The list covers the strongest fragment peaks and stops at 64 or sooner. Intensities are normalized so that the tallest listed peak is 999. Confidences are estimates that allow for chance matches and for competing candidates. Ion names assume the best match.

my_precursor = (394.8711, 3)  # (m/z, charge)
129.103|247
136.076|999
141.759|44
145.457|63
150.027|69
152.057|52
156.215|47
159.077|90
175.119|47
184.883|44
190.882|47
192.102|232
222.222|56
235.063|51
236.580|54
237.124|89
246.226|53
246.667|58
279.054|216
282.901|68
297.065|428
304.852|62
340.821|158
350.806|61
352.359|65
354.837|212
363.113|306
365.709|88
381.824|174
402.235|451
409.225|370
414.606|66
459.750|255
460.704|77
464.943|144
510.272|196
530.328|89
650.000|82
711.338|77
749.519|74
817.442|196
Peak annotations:
- 136.076: immonium Y
- 402.235: y4
- 409.225: y8^2
- 459.750: y9^2
- 129.103: y1-18
- 510.272: y10^2
- 817.442: y8
- 159.077: SA internal
- 530.328: y5
- 237.124: a2
- 365.709: y7^2
Best match: YTTSAEKPASK
Probability: 0.99
Chemical formula: C51H83N13O19
Calculated mass: 1181.5928 Da
Precursor error: -1.1 ppm
Backbone bonds with an ion: 6 of 10
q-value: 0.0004
Order not fixed by the main ion series: A5-E6, P8-K11

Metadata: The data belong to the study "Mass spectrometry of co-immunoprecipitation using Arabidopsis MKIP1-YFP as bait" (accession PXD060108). Organism(s): Arabidopsis thaliana. The sample: strain: Col-0; extract: anti-YFP co-immunoprecipitate. Digestion: trypsin. The mass spectrometer used for acquisition was Q Exactive. Peaks come from MaxQuant's processed lists, in which most multiply charged fragments are given as 1+.